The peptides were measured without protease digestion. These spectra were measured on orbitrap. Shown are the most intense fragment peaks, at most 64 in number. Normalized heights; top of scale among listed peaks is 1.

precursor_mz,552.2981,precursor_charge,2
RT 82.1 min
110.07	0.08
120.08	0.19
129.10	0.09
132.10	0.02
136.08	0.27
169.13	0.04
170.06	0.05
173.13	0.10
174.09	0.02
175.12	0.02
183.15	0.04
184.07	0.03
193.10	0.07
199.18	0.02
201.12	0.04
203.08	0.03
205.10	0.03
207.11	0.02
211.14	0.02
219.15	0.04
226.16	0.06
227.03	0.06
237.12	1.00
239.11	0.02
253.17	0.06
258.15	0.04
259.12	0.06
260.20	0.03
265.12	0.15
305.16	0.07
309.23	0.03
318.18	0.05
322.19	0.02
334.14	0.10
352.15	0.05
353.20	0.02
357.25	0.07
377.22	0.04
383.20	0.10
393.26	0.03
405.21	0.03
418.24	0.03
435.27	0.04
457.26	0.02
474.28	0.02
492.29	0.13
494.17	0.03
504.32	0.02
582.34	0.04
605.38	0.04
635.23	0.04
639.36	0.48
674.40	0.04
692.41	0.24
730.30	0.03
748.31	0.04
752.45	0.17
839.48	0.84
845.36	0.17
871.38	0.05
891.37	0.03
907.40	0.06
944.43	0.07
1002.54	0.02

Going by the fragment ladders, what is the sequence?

The neutral mass of the precursor (m/z 552.2981, 2+) is 1102.582 Da.

For the y series, read from the C-terminus and start from water plus a proton (19.018):
y2 322.19: +303.17 = a gap that could be F + R
y3 435.27: +113.08 = L/I
y4 582.34: +147.07 = F
y5 639.36: +57.02 = G
y6 752.45: +113.09 = L/I
y7 839.48: +87.03 = S
y8 1002.54: +163.06 = Y
Gap between the last y ion and the whole peptide (MH+): 101.05 = T

Stepping through the b ions from the N-terminus, beginning from a proton (1.007):
b2 265.12: +264.11 = a gap that could be T + Y
b3 352.15: +87.03 = S

Result: TYSLGFL[gap 303.17], incomplete where a mass is shown. Mass does not tell L from I, so L stands for either.

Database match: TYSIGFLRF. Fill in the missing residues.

Gap 303.17 -> RF (303.170)
The peptide's calculated mass is 1102.581 Da.

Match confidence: confident
Peak identities: imm F 120.08, imm Y 136.08, internal SI-CO 173.13, internal SI 201.12, internal GF 205.10, a2 237.12, internal SIG 258.15, b2 265.12, y2-NH3 305.16, internal IGF 318.18, y2 322.19, b3-H2O 334.14, b3 352.15, internal SIGF 405.21, y3-NH3 418.24, y3 435.27, internal GFLR 474.28, y4 582.34, y5 639.36, y6 752.45, y7 839.48, y8 1002.54